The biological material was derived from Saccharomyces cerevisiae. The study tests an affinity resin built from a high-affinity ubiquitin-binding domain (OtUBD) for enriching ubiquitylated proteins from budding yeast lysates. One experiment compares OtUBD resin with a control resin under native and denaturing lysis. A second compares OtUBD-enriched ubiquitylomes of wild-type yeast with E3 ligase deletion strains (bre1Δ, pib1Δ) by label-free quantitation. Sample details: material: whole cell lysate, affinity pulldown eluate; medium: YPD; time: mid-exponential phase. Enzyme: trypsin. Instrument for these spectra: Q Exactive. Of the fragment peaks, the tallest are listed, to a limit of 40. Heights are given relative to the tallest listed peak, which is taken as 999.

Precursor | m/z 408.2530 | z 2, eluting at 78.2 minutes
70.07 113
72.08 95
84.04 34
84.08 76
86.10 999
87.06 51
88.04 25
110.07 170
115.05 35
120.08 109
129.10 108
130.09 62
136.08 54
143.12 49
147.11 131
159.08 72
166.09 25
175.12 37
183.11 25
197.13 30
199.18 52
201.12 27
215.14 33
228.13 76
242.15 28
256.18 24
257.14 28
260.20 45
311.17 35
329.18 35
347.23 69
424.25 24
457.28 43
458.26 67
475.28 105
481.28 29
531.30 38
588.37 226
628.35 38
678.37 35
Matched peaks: 147.11 y1, 260.20 y2, 347.23 y3, 475.28 y4, 588.37 y5, 115.05 b2, 228.13 b3, 129.10 y1-H2O, 130.09 y1-NH3, 457.28 y4-H2O, 458.26 y4-NH3, 87.06 a2, 183.11 int SI-H2O, 201.12 int SI, 242.15 int LQ, 311.17 int LQS-H2O, 329.18 int LQS, 84.04 Imm-Q-NH3, 84.08 Imm-K-NH3, 86.10 Imm-L/I
Top candidate: GGLLQSIK [tentative]; or GGILQSIK [doubtful]
I/L variants: identical fragment masses.
Observed mass: 814.491 Da